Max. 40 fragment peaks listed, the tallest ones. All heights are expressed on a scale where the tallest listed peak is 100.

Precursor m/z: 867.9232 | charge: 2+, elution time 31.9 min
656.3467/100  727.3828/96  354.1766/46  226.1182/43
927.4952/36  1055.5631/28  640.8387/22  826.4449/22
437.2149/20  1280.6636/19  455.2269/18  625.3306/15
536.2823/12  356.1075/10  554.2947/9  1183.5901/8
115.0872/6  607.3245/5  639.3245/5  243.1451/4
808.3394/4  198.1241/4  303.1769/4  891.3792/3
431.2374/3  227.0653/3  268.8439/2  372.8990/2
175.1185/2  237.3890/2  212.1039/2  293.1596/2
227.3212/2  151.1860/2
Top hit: [-17.0265]-QDEVPQQTVAPQQQR
Match confidence: 0.99
Modifications: cyclisation to pyroglutamate on the N-terminus | Molecular formula: C72H115N23O27 | Precursor mass error: -0.8 ppm | Source protein: Tumor necrosis factor receptor superfamily member 10D (TNFRSF10D, Q9UBN6) | Residues whose order the peaks leave open: Q1-D2, P5-Q6, P11-Q12
Annotated peaks:
* 175.1185 = y1
* 303.1769 = y2
* 431.2374 = y3
* 656.3467 = y5
* 727.3828 = y6
* 826.4449 = y7
* 927.4952 = y8
* 1055.5631 = y9
* 1280.6636 = y11
* 640.8387 = y11^2
* 227.0653 = b2
* 356.1075 = b3
* 808.3394 = b7
* 639.3245 = y5-NH3
* 891.3792 = b8-H2O
* 198.1241 = int(PQ-CO)
* 226.1182 = int(PQ)
* 354.1766 = int(PQQ)
* 455.2269 = int(PQQT)
* 554.2947 = int(PQQTV)
* 625.3306 = int(PQQTVA)

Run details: The sample analysed here came from Homo sapiens. Proteins were subjected to digestion with trypsin. Fragmentation was carried out by HCD.